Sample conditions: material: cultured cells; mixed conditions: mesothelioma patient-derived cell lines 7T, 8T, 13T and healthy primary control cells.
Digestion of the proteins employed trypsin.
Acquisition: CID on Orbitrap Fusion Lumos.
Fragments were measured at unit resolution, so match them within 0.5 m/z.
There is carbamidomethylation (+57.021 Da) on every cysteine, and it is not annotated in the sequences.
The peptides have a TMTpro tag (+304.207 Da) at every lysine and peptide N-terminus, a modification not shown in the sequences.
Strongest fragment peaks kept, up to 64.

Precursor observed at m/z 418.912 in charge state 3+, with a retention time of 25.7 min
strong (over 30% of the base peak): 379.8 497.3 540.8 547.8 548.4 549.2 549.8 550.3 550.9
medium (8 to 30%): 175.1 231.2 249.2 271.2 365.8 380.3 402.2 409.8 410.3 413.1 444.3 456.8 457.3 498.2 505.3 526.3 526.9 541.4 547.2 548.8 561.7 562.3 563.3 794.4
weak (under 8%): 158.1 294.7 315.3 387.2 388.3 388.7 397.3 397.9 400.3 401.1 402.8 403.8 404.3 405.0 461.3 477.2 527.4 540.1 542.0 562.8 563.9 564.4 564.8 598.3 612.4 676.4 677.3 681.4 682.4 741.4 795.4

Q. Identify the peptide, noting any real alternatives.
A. RPAEPGPAR (99%)

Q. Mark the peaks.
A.
* 175.1 = y(1)
* 400.3 = y(4)
* 497.3 = y(5)
* 249.2 = y(5) 2+
* 794.4 = y(8)
* 397.9 = y(8) 2+
* 461.3 = b(1)
* 231.2 = b(1) 2+
* 379.8 = b(4) 2+
* 456.8 = b(6) 2+
* 505.3 = b(7) 2+
* 540.8 = b(8) 2+
* 158.1 = y(1)-NH3
* 612.4 = b(3)-NH3
* 413.1 = p-H2O 3+
* 498.2 = y(5) 13C
* 795.4 = y(8) 13C

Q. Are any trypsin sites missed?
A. The peptide contains none.